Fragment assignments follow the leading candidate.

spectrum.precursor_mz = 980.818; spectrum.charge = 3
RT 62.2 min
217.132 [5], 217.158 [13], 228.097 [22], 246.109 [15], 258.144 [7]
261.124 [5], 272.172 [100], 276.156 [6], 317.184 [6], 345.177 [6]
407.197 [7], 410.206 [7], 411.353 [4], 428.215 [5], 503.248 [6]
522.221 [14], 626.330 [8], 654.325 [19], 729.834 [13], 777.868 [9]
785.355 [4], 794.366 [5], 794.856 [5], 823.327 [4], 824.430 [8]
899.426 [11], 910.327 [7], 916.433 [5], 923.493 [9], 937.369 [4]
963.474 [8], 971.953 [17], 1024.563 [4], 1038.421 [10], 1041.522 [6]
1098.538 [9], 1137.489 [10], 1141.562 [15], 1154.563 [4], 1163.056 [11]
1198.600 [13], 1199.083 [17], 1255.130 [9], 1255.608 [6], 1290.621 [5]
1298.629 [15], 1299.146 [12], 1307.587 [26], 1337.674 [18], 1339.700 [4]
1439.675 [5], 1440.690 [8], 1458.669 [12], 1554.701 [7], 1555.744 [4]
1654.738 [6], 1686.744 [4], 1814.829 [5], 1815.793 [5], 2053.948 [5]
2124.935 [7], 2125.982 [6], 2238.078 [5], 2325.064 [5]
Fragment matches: 272.172 (y_2), 1141.562 (y_11), 1337.674 (y_13), 963.474 (y_18++), 1041.522 (y_20++), 1098.538 (y_21++), 1163.056 (y_22++), 1255.130 (y_24++), 1298.629 (y_25++), 246.109 (b_3), 345.177 (b_4), 916.433 (b_10), 1198.600 (b_24++), 785.355 (y_8-H2O), 1154.563 (y_22-NH3++), 228.097 (b_3-H2O), 899.426 (b_10-NH3), 1458.669 (b_15-NH3), 317.184 (a_4), 258.144 (int. EK), 428.215 (int. LAEN)
Top hit: SSAVSLAENGVMAEEKPVPQLNGSTGDPR 90%
Molecular formula: C122H202N36O46S | Theoretical neutral mass: 2939.4295 Da | Matched intensity: 47% | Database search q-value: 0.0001 | From protein: Constitutive coactivator of PPAR-gamma-like protein 1 (FAM120A, Q6A0A9) | Location: 1038-1066 | Species: Mus musculus
Further peaks fit a co-eluting peptide: YPIEHGIITNWDDMEK/2 at m/z 980.96, with 261.124 (b_2), 276.156 (y_2), 407.197 (y_3), 503.248 (b_4), 522.221 (y_4), 823.327 (y_6), 923.493 (b_8), 937.369 (y_7), 1038.421 (y_8)

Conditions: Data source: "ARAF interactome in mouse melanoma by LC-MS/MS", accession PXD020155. Sample species: Mus musculus. Experimental condition: strain: NRAS-mutated mouse melanoma cells; material: cultured melanoma cells; medium: HAM F-12 with 10% fetal bovine serum; extract: anti-ARAF immunoprecipitation, on-bead tryptic digest. The proteins were cleaved with trypsin. Spectra were acquired by HCD fragmentation; the instrument was Q Exactive HF-X.